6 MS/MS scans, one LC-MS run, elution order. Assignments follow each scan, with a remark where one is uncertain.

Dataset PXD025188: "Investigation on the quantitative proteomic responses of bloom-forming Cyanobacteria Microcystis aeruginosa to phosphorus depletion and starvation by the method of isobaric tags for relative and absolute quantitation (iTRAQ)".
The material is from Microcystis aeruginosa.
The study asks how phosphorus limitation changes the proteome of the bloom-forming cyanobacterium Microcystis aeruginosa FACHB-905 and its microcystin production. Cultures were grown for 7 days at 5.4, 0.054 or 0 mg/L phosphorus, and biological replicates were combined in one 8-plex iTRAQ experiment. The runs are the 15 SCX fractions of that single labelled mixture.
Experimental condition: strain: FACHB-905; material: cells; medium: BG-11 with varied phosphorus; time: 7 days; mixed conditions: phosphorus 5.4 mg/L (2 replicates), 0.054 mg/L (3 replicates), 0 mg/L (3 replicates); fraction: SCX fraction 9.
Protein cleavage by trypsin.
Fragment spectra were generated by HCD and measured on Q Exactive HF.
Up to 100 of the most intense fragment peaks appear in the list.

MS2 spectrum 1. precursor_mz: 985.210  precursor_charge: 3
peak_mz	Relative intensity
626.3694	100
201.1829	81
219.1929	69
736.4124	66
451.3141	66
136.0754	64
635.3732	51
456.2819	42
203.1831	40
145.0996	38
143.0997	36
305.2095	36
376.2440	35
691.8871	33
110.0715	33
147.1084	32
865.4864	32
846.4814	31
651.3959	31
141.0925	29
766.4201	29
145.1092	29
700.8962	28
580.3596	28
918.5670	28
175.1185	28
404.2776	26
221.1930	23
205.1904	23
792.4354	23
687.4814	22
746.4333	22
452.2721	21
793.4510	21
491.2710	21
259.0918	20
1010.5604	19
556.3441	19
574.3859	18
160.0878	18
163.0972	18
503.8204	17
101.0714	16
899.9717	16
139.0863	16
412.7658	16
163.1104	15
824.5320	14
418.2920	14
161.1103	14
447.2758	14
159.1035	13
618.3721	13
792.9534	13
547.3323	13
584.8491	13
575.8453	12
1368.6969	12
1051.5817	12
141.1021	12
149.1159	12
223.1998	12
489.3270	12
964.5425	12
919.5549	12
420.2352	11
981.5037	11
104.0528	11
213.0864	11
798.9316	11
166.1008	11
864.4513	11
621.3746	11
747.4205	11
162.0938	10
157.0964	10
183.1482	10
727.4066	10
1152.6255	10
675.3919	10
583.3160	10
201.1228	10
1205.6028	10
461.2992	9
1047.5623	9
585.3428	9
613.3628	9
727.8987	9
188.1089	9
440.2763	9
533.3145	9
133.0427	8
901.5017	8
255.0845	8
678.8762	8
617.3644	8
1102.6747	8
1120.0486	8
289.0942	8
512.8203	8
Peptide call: [+304.2054]-VGILHSLSGTMAISETSVVDAEK[+304.2054] selected as M+1
Confidence in the match: 99%
Runners-up: none in contention
Species: Microcystis aeruginosa
Identified fragments:
626.3694,b10-H2O++
736.4124,b12++
451.3141,y1
635.3732,b10++
456.2819,b6++
305.2095,tag ion
691.8871,b11-H2O++
110.0715,imm(H)
865.4864,y5
651.3959,y3
766.4201,y4
700.8962,b11++
580.3596,y2
404.2776,b1
793.4510,b13++ isotope
556.3441,b8++
574.3859,b3
503.8204,b7-H2O++
412.7658,b5++
824.5320,b5
447.2758,b6-H2O++
792.9534,b13++
547.3323,b8-H2O++
584.8491,b9++
575.8453,b9-H2O++
1368.6969,y10
1051.5817,y7
964.5425,y6
104.0528,imm(M)
727.4066,b12-H2O++
1152.6255,y8
461.2992,b2
512.8203,b7++

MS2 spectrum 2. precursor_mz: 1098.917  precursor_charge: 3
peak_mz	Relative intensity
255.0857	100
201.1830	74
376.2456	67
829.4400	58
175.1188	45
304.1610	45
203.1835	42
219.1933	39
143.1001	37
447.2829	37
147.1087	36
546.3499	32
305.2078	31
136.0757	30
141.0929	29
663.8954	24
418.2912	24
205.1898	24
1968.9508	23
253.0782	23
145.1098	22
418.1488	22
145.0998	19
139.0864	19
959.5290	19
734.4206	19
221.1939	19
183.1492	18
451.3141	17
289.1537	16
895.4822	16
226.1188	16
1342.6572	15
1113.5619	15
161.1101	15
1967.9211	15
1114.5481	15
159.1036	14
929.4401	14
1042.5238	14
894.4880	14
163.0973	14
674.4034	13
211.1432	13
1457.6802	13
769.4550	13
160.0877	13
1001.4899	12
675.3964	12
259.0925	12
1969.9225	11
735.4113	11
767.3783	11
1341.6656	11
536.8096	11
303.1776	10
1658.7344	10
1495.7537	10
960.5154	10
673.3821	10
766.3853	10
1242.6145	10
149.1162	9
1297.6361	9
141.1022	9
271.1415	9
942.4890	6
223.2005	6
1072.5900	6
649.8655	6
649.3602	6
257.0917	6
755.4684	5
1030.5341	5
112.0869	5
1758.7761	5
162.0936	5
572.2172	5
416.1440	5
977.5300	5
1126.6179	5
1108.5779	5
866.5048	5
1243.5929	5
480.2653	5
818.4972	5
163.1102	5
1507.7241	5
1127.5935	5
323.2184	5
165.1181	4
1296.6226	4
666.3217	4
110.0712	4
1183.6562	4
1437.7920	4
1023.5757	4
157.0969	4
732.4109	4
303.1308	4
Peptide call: none found

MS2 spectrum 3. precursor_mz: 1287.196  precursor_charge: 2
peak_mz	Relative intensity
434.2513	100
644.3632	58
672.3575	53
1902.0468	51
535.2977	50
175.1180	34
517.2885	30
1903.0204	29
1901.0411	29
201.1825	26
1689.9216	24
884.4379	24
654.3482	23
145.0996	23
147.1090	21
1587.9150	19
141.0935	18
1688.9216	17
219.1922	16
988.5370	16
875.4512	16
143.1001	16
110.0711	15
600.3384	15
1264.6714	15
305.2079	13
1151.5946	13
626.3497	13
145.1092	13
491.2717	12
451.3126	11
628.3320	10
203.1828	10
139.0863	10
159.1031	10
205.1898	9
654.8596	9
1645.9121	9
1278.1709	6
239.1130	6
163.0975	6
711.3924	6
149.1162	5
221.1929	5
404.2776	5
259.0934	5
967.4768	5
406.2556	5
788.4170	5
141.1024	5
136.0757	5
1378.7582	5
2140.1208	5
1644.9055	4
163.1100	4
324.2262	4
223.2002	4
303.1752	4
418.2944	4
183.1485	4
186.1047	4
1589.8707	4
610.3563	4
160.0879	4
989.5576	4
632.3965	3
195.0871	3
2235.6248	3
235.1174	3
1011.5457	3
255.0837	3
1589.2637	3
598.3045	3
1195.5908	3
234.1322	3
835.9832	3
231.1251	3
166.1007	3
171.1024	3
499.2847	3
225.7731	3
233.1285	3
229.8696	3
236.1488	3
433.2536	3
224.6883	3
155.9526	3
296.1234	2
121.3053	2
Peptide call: [+304.2054]-ETHPDTPLILYISGSAGVLER selected as M+1
Confidence in the match: 99%
Runners-up: none in contention
Species: Microcystis aeruginosa
Identified fragments:
434.2513,b1
644.3632,y6
672.3575,b3
1902.0468,y18 isotope
535.2977,b2
175.1180,y1
517.2885,b2-H2O
1901.0411,y18
1689.9216,y16 isotope
884.4379,b5
654.3482,b3-H2O
1587.9150,y15
1688.9216,y16
988.5370,y10
875.4512,y9
110.0711,imm(H)
1264.6714,y12
305.2079,tag ion
1151.5946,y11
626.3497,y6-H2O
1278.1709,precursor-NH3++
239.1130,int(TH)
711.3924,b10++
967.4768,b6-H2O
406.2556,a1
788.4170,y8
136.0757,imm(Y)
324.2262,int(PLI)
235.1174,int(HP)
835.9832,y16-H2O++
499.2847,y4-NH3

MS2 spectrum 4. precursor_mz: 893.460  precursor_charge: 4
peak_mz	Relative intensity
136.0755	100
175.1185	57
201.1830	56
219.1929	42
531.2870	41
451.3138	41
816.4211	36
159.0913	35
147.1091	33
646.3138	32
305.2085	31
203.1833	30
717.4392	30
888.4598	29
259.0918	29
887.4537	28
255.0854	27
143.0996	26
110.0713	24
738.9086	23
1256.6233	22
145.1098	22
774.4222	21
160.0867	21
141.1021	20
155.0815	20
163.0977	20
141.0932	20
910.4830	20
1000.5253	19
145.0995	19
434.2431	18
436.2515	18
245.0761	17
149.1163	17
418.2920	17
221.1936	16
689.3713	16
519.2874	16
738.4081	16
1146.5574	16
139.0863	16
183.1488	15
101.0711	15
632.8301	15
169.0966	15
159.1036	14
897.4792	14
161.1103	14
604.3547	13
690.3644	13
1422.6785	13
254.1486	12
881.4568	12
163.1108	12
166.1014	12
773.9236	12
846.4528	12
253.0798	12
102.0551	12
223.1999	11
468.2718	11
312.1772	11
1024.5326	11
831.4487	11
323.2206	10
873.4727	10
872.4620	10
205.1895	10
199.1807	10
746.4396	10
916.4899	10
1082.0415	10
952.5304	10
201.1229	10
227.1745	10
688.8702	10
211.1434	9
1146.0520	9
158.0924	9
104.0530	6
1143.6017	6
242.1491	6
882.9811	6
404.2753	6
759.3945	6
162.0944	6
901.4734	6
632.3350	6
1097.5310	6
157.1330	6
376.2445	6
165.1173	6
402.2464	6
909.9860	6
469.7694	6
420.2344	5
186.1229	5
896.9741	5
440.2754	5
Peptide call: [+304.2054]-VDSELDSTLLEQDQASEIIDPGSNK[+304.2054]TR selected as M+2
Confidence in the match: 20%
Runners-up: [+304.2054]-HQLDRNDTAFERFWPTGPMGILPLQGNR 10%; [+304.2054]-VDSELDSTLLEQ[+0.9840]DQASEIIDPGSNK[+304.2054]TR selected as M+1 10%
Identified fragments, assuming the first:
175.1185,y1
888.4598,precursor-H2O++++
910.4830,y14++
101.0711,imm(Q)
846.4528,y13++
102.0551,imm(E)
158.0924,y1-NH3
404.2753,b1
901.4734,y14-H2O++

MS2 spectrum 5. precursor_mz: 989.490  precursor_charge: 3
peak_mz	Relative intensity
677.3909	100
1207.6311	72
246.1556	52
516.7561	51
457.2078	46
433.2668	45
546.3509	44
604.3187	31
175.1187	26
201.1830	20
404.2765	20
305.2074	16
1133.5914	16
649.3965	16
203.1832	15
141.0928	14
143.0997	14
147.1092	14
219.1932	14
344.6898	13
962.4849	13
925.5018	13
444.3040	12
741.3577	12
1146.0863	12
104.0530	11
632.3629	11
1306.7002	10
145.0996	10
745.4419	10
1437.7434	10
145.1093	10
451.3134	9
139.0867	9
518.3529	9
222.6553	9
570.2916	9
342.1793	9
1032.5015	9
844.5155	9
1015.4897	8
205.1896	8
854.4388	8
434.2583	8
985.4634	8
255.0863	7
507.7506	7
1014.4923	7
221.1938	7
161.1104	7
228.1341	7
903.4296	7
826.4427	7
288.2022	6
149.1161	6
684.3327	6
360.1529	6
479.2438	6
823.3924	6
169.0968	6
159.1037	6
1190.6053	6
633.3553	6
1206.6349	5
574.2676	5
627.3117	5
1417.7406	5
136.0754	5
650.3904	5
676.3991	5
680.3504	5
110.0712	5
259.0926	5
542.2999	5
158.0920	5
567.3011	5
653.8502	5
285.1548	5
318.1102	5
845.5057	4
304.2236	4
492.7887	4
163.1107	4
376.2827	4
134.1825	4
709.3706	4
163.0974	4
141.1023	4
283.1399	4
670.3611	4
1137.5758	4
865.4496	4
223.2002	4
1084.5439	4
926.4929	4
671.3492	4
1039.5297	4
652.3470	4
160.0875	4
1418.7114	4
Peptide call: [+304.2054]-MDFGGIIEEEGTFC[+57.0215]GYTIPTRLR
Confidence in the match: 55%
Runners-up: none in contention
Identified fragments:
175.1187,y1
444.3040,y3
104.0530,imm(M)
222.6553,y3++
288.2022,y2
136.0754,imm(Y)
680.3504,b3-H2O
158.0920,y1-NH3
670.3611,a3

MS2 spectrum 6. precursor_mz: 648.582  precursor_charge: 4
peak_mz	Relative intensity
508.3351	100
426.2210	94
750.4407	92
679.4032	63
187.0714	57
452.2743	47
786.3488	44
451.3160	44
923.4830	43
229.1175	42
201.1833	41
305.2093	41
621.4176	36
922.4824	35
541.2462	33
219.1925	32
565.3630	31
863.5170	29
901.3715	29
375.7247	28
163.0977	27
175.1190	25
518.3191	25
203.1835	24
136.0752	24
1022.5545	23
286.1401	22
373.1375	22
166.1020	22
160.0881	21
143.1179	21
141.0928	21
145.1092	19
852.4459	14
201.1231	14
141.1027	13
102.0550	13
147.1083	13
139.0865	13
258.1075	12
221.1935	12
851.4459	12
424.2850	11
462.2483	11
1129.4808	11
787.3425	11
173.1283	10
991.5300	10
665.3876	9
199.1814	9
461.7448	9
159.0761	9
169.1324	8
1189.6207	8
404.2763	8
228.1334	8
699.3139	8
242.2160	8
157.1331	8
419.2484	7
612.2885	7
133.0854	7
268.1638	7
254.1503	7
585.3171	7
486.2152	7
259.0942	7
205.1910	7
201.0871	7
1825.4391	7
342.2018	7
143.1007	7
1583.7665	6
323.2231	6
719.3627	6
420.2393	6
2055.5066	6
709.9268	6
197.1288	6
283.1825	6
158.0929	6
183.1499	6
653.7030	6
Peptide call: [+304.2054]-FLNALIDAEGIDLDSSAN[+0.9840]GHGR selected as M+1
Confidence in the match: 80%
Runners-up: none in contention
Identified fragments:
426.2210,y4
750.4407,b4
679.4032,b3
452.2743,b1
786.3488,y8
305.2093,tag ion
541.2462,y5
565.3630,b2
863.5170,b5
901.3715,y9
175.1190,y1
286.1401,int(GID)
102.0550,imm(E)
258.1075,int(AEG)
424.2850,a1
1129.4808,y11
699.3139,y7
612.2885,y6
342.2018,int(LID)
158.0929,y1-NH3